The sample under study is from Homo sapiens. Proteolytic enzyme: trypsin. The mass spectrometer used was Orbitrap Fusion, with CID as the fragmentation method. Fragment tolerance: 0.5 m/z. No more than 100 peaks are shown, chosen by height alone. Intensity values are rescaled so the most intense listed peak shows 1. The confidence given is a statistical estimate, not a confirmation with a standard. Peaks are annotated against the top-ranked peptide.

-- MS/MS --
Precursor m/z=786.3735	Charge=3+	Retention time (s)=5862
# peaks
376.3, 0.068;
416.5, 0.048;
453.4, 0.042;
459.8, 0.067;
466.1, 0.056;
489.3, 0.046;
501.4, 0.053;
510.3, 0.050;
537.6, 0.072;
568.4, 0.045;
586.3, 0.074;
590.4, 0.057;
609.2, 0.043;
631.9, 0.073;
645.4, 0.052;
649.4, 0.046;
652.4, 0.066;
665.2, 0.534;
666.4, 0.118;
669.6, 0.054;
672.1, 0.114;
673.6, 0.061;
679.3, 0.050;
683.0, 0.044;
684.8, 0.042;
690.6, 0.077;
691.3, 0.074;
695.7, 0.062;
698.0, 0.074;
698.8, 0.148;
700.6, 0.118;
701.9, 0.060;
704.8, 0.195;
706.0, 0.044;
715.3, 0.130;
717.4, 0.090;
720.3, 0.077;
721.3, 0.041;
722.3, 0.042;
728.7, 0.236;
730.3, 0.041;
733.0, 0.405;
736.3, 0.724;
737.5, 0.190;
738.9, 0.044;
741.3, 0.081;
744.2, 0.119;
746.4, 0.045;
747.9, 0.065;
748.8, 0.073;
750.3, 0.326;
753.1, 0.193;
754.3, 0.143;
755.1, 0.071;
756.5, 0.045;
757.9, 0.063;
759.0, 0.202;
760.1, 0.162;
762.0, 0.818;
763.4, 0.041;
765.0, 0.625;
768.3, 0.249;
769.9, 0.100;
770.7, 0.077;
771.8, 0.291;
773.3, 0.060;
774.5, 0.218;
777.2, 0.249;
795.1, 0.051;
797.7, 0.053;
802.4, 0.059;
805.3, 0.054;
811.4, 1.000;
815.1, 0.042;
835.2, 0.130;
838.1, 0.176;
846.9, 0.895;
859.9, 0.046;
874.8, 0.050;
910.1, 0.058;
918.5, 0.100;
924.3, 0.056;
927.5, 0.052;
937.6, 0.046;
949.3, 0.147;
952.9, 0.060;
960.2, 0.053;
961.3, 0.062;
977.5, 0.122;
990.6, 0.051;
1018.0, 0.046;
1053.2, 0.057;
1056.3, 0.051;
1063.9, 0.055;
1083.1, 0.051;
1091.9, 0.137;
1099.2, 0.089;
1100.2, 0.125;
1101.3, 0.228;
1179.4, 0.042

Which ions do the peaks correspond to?
665.2 = y5, 736.3 = y6 +A, 835.2 = y7 +V, 949.3 = y8 +N, 918.5 = b6, 1179.4 = b8 +TC(+57.02), 704.8 = b10(2+) +TQ, 762.0 = b11(2+) +N, 811.4 = b12(2+) +V, 846.9 = b13(2+) +A, 1091.9 = b17(2+), 666.4 = y5 13C, 737.5 = y6 13C

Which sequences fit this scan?
#1 (+229.16)-HAVSFM(+15.99)TC(+57.02)TQNVAPDMFR, probability 99%

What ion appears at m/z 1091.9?
m/z 1091.9 = b17(2+); the first 17 residues (HAVSFMTCTQNVAPDMF), charge 2+.

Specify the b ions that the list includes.
b6, b8, b10, b11, b12, b13 and b17.

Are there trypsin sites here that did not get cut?
None were missed.